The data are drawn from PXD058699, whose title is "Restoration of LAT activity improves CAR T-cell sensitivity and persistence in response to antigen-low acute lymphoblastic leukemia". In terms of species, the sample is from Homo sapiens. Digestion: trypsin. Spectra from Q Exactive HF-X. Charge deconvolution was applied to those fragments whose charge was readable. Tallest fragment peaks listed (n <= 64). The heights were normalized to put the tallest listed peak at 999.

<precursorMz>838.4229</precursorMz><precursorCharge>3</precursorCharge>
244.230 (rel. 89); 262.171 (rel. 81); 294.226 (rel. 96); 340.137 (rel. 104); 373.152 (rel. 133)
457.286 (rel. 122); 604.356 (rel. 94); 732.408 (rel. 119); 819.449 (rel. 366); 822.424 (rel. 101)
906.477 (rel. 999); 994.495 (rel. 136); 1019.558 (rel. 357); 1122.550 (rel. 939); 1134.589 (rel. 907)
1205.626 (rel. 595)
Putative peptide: AVTLHDQGTAQWADLSSQFYLR[Label:13C(6)] (prob. 0.99)
Modifications: a heavy SILAC label on R22
Calculated mass: 2512.2442 Da
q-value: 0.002
Source protein: Ubiquitin-like modifier-activating enzyme 1 (UBA1, P22314)
Residues: 98-119
Species: Homo sapiens
Ions assigned: y2 294.23 | internal WAD 373.15 | y3 457.29 | y4 604.36 | y5 732.41 | y6 819.45 | y7 906.48 | b10 994.50 | y8 1019.56 | b11 1122.55 | y9 1134.59 | y10 1205.63